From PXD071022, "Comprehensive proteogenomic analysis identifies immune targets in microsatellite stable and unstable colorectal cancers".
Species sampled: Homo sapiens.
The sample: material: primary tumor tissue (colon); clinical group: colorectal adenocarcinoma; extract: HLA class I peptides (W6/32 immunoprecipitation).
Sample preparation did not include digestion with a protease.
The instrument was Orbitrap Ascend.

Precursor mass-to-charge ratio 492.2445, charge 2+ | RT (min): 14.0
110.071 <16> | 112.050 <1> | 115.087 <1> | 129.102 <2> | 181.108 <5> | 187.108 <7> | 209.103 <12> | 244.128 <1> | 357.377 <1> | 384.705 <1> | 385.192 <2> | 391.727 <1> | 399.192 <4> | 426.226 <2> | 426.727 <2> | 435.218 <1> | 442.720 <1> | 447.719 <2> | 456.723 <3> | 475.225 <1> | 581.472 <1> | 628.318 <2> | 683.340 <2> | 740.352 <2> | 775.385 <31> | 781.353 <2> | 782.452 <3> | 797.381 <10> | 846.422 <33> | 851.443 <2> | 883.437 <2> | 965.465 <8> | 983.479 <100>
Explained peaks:
110.071: imm. H
181.108: a2
187.108: y2
209.103: b2
244.128: y3
385.192: internal-RNGG
399.192: b8 2+
447.719: b9 2+
628.318: y7
683.340: b6
740.352: b7
775.385: y8
797.381: b8
846.422: y9
983.479: p
Rank 1: HAFRNGGGPA
Probability correct: 0.99
Not ruled out: none in contention
Mods: none; Mass error: +1.2 ppm; Share of listed intensity explained: 87%; Bond coverage: 7 of 9; Protein: Pleckstrin homology domain-containing family A member 6 (PLEKHA6, Q9Y2H5); Residues: 394-403; Observed mass: 982.474 Da; Order not shown by the fragments: R4-G6